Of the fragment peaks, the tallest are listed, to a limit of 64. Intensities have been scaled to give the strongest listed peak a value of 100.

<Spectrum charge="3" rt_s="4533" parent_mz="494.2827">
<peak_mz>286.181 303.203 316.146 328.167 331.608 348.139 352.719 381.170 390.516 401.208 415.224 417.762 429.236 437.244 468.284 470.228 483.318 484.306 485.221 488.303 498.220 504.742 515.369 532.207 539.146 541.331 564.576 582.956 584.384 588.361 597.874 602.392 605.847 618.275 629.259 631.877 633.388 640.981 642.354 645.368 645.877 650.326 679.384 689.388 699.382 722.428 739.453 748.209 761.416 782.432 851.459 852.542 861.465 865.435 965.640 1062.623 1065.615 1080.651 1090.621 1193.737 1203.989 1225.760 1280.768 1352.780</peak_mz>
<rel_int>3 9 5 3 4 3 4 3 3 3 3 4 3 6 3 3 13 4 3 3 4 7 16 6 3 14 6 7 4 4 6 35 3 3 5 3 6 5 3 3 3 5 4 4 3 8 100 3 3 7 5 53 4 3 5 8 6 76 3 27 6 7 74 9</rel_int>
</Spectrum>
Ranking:
1) EASIDILHSIVKR, 0.99
Modifications: none; Molecular formula: C65H113N19O20; Matched intensity: 68%; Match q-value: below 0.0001; From protein: 26S proteasome non-ATPase regulatory subunit 11 (PSMD11, O00231); Protein's organism: Homo sapiens
Identified fragments: 739.45 (y6) | 1080.65 (y9) | 1280.77 (y11) | 852.54 (y7) | 602.39 (y5) | 1193.74 (y10) | 515.37 (y4) | 483.32 (y8(2+)) | 722.43 (y6-NH3) | 1062.62 (y9-H2O) | 965.64 (y8) | 584.38 (y5-H2O) | 588.36 (y10-H2O(2+)) | 498.22 (b5-H2O) | 417.76 (y7-H2O(2+)) | 631.88 (y11-H2O(2+)) | 645.37 (b12-NH3(2+)) | 401.21 (b4) | 429.24 (internal-SIDI)

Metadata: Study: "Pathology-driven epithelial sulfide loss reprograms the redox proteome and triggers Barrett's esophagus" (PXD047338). The sample was taken from Homo sapiens. Sample details: material: esophageal biopsy. Protease: trypsin. Run on timsTOF Pro 2.